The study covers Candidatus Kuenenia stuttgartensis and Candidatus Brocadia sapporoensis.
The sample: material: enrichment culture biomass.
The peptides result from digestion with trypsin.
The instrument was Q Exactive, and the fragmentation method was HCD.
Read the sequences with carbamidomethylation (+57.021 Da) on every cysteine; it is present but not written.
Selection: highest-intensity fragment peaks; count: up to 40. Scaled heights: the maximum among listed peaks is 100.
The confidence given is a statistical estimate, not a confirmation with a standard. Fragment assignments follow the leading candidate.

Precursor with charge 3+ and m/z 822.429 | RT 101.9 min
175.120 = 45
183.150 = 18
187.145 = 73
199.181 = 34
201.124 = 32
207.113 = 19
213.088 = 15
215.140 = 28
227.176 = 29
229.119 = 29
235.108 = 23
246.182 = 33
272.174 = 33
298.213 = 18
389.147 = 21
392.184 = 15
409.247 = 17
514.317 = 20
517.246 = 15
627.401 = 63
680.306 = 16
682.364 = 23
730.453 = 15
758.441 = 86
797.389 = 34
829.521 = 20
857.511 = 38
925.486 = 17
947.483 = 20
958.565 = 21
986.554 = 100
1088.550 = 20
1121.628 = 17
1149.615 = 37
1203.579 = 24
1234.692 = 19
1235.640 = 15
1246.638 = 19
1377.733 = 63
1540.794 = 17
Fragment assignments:
246.182 → y2 +VK
409.247 → y3 +Y
682.364 → y6 +AMA
797.389 → y7 +D
925.486 → y8 +K
1088.550 → y9 +Y
1203.579 → y10 +D
514.317 → b4
627.401 → b5 +L
758.441 → b6 +M
857.511 → b7 +V
986.554 → b8 +E
1149.615 → b9 +Y
1377.733 → b11 +ID
1540.794 → b12 +Y
829.521 → a7
958.565 → a8
1121.628 → a9
199.181 → int. LL-CO
201.124 → int. VE-CO
207.113 → int. AY-CO
227.176 → int. LL
229.119 → int. VE
235.108 → int. AY
392.184 → int. VEY
Call: RFPLLMVEYIDYKDAMAYVK
Confidence: near certain
Modified residues: none
Formula: C116H177N25O30S2
Monoisotopic mass: 2464.2535 Da
Bond coverage: 13 of 19
Precursor neutral mass: 2464.265 Da